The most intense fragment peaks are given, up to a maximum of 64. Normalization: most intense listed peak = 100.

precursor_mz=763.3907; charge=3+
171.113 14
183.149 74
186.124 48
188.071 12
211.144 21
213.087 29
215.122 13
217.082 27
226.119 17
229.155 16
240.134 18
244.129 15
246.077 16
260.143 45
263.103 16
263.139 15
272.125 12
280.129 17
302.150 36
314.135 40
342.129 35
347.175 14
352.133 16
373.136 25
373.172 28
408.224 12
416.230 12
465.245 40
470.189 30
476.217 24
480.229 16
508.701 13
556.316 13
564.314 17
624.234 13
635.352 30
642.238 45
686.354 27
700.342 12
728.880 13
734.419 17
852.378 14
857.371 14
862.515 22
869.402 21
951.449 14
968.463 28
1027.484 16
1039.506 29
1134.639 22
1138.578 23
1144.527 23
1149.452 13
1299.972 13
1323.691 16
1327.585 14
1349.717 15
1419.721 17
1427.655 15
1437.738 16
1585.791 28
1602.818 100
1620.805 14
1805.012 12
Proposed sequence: MKSEPIPDEQGDVKVAVGKNF - 99%
Calculated monoisotopic mass: 2287.1518 Da | Error: -0.7 ppm
Labelled peaks:
b2 260.143
y2-NH3 263.103
internal-GDV 272.125
y2 280.129
internal-SEP 314.135
internal-PDE 342.129
b3 347.175
internal-DEQ 373.136
y3 408.224
y4 465.245
internal-PDEQ 470.189
b4 476.217
y5 564.314
y6 635.352
internal-PDEQGD 642.238
b6 686.354
y7 734.419
y8 862.515
b9 1027.484
b12 1327.585
y15-NH3 1585.791
y15 1602.818

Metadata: Source species: Caenorhabditis elegans. Experimental condition: strain: syp-4::ha(ie29); gfp::cosa-1(meIs8); genotype: HA-tagged SYP-4, GFP-tagged COSA-1; material: meiotic nuclei from germline; time: young adult (48 hours after L1); medium: peptone-enriched nematode growth medium with E. coli OP50; treatment: bait: anti-HA antibody (SYP-4::HA); extract: anti-HA immunoprecipitation, in-gel digestion. Proteolytic enzyme: chymotrypsin.